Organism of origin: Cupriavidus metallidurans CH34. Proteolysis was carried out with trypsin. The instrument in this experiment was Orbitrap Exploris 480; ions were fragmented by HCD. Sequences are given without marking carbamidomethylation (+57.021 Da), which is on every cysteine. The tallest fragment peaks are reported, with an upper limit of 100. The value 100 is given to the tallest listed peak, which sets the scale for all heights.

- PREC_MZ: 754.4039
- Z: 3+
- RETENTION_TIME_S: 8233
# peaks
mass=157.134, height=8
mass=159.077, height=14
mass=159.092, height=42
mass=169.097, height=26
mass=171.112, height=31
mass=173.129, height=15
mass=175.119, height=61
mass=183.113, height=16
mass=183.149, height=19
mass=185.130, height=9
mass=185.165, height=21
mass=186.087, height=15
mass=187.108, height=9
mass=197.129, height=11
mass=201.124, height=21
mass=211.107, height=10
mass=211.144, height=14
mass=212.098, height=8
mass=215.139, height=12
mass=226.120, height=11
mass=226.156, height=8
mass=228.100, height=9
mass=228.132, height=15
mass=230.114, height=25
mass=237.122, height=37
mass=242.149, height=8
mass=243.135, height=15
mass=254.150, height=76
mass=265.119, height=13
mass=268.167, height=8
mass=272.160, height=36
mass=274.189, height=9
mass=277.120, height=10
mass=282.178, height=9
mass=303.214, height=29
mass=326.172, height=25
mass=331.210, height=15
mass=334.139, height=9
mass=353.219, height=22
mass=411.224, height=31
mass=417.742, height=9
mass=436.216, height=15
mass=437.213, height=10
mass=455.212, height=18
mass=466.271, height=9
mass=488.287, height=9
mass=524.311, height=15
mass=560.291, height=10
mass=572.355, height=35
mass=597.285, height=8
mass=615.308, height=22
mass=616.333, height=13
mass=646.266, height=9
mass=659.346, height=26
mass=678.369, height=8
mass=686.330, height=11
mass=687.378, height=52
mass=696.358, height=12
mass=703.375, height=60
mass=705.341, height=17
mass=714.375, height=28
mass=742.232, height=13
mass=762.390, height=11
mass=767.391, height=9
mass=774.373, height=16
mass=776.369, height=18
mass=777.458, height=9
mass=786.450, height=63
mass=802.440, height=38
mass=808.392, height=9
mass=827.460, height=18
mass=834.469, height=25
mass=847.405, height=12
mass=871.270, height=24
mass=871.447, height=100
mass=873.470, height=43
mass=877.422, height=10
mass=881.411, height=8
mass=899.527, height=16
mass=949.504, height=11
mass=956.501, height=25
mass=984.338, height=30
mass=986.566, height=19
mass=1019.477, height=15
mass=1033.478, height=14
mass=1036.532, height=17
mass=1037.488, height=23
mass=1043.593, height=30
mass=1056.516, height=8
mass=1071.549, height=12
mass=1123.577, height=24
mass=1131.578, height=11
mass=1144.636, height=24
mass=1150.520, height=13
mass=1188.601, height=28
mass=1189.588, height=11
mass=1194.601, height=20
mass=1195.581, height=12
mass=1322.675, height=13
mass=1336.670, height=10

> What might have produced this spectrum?
PAIEIPGVGPAAGFLPDVQEQR
Match probability: 0.99

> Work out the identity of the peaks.
175.119 y1; 411.224 b4; 1188.601 y10; 169.097 b2; 659.346 y5; 834.469 b9; 774.373 y6; 524.311 b5; 436.216 y7 2+; 1131.578 y9; 282.178 b3
Another precursor seems to contribute: GLTVPLDELQASYAVSQELAR, 3+, precursor 754.07. Ions: 171.112 b2; 272.160 b3; 703.375 y6; 802.440 y7; 1123.577 y10; 1322.675 y12